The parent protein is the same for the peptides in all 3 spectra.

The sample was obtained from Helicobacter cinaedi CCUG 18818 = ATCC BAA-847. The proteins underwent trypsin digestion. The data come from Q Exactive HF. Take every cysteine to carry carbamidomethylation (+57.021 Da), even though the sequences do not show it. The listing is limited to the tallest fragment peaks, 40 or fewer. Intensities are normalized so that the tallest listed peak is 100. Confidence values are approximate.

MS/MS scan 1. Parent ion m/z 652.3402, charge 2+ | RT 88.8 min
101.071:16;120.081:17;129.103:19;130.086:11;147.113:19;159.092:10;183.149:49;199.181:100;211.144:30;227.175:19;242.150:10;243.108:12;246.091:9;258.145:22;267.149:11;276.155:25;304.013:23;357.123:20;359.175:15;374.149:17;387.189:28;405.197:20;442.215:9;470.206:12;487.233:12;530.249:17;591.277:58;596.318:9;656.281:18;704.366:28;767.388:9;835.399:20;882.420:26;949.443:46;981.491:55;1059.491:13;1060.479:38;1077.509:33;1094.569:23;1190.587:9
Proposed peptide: IIQNMLWEEK, probability 99%
Marked peaks:
147.11 y1
276.16 y2
405.20 y3
591.28 y4
704.37 y5
835.40 y6
949.44 y7
1077.51 y8
1190.59 y9
227.18 b2
129.10 y1-H2O
130.09 y1-NH3
258.15 y2-H2O
387.19 y3-H2O
1059.49 y8-H2O
1060.48 y8-NH3
530.25 y8-H2O 2+
199.18 a2
242.15 int. IQ
243.11 int. QN
246.09 int. NM
359.18 int. NML
374.15 int. QNM
487.23 int. IQNM
101.07 imm Q
159.09 imm W

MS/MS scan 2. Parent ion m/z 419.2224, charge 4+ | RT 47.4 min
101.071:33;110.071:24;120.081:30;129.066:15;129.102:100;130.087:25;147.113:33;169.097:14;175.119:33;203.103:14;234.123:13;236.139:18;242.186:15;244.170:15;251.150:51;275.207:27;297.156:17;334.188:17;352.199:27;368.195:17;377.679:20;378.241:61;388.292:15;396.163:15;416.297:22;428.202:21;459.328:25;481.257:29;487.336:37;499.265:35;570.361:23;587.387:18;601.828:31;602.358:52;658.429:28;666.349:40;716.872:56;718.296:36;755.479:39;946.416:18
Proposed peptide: LHTFM[Oxidation]GDTPAQALKK, probability 99%
Marked peaks:
147.11 y1
275.21 y2
388.29 y3
459.33 y4
587.39 y5
658.43 y6
755.48 y7
378.24 y7 2+
251.15 b2
352.20 b3
499.27 b4
129.10 y1-H2O
130.09 y1-NH3
570.36 y5-NH3
334.19 b3-H2O
481.26 b4-H2O
169.10 int. PA
242.19 int. LK
297.16 int. PAQ
368.20 int. PAQA
101.07 imm Q
110.07 imm H
120.08 imm F

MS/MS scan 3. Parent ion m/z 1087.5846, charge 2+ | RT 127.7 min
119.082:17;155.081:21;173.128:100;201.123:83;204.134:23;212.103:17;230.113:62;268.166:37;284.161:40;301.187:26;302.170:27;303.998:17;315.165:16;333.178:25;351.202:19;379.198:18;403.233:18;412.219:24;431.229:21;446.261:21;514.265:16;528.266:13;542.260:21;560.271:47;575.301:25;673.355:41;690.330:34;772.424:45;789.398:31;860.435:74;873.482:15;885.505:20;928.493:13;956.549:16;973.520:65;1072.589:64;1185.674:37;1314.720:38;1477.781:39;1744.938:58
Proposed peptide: SLTQPGLYEIVIAVDEIEGK, probability 99%
Marked peaks:
204.13 y2
333.18 y3
446.26 y4
575.30 y5
690.33 y6
789.40 y7
973.52 y9
1072.59 y10
1185.67 y11
1477.78 y13
1744.94 y16
201.12 b2
302.17 b3
1314.72 b12
315.17 y3-H2O
928.49 y17-NH3 2+
284.16 b3-H2O
412.22 b4-H2O
173.13 a2
155.08 int. PG
212.10 int. TQ-H2O
230.11 int. TQ
268.17 int. PGL
431.23 int. PGLY
560.27 int. PGLYE
673.36 int. PGLYEI

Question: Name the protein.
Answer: Flagellar biosynthesis protein FlhF (flhF, A0AAI8QG44).

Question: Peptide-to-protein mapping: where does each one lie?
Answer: LHTFMGDTPAQALKK (5-19), SLTQPGLYEIVIAVDEIEGK (40-59), IIQNMLWEEK (227-236).

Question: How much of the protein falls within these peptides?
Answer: 9% (45 of 513 residues).